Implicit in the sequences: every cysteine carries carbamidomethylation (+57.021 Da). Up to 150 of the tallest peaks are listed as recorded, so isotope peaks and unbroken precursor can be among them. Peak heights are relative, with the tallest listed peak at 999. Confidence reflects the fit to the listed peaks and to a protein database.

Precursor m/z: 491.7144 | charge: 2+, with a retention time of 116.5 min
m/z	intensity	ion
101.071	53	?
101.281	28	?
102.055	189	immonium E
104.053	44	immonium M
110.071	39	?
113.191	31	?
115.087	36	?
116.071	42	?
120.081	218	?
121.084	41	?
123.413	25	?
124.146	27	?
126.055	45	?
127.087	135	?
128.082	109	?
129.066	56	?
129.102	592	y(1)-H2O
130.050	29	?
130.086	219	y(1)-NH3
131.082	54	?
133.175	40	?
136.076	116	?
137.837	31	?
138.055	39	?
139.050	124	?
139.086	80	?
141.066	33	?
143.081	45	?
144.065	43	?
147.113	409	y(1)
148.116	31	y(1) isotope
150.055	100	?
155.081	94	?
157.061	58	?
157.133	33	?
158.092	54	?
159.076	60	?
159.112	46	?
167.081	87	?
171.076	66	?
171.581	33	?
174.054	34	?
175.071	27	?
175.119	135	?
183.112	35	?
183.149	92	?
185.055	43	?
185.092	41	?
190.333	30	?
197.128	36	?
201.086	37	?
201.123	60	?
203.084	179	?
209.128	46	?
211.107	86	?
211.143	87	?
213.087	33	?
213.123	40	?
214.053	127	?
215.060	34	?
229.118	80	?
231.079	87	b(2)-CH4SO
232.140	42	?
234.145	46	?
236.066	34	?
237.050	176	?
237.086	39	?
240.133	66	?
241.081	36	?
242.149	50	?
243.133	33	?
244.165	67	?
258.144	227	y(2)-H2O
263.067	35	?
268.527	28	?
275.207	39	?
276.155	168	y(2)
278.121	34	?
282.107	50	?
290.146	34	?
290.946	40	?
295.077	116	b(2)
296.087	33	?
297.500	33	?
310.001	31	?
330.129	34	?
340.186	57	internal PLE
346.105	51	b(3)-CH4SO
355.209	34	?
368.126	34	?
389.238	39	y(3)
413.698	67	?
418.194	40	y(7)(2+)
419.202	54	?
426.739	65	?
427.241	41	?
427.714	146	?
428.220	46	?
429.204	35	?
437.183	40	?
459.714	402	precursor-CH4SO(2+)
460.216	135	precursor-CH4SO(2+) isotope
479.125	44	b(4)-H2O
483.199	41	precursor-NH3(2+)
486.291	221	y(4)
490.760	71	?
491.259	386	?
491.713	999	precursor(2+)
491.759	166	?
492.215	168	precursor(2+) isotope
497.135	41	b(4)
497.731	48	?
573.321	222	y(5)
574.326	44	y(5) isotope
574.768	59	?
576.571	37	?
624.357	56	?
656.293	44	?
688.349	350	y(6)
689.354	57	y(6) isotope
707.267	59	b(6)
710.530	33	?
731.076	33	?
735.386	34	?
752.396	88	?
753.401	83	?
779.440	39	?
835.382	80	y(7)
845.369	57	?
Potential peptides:
* M(ox)M(ox)DSPLEK: 0.99
PTMs: oxidation on M1 and oxidation on M2 | Chemical formula: C39H67N9O16S2 | Error: -0.5 ppm | Explained intensity: 45% | Cleavages seen: 7 of 7 | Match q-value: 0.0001 | Protein: BMA-AQP-7 (Bma-aqp-7, A0A0K0JHE3) | Position in protein: 1-8 | Residues whose order the peaks leave open: none

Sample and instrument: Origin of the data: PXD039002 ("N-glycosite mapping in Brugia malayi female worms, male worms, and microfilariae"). organism=Brugia malayi. Proteolysis: trypsin. What were the spectra measured on? Q Exactive.